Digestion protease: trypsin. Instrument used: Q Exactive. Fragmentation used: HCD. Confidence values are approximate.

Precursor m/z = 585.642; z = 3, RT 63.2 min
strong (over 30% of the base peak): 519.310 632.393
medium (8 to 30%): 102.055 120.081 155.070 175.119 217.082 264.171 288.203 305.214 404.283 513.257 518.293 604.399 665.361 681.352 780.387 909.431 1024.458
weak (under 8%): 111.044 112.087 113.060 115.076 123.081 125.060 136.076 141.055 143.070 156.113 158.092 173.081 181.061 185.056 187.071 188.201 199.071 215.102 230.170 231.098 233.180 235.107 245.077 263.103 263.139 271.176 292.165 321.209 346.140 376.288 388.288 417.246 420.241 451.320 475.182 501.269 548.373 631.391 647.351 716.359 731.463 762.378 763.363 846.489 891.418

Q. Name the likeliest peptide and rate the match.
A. [+304.2071]-VDLVDEN[+0.9840]FTELR
Confidence: 99%

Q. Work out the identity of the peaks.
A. {"b2": 519.310, "b3": 632.393, "y5": 665.361, "y2": 288.203, "immonium F": 120.081, "y4": 518.293, "y6": 780.387, "y1": 175.119, "b1": 404.283, "immonium E": 102.055, "a3": 604.399, "tag ion": 305.214, "internal DE-CO": 217.082, "y8": 1024.458, "y7": 909.431, "internal N[+0.9840]F-CO": 235.107, "y2-NH3": 271.176, "b5": 846.489, "internal DE": 245.077, "internal TE": 231.098, "y1-NH3": 158.092, "y3": 417.246, "y4-NH3": 501.269, "a1": 376.288, "b4": 731.463, "y7-H2O": 891.418, "y6-NH3": 763.363, "internal VD": 215.102, "y5-H2O": 647.351, "internal N[+0.9840]F": 263.103, "y6-H2O": 762.378, "immonium R-NH3": 112.087}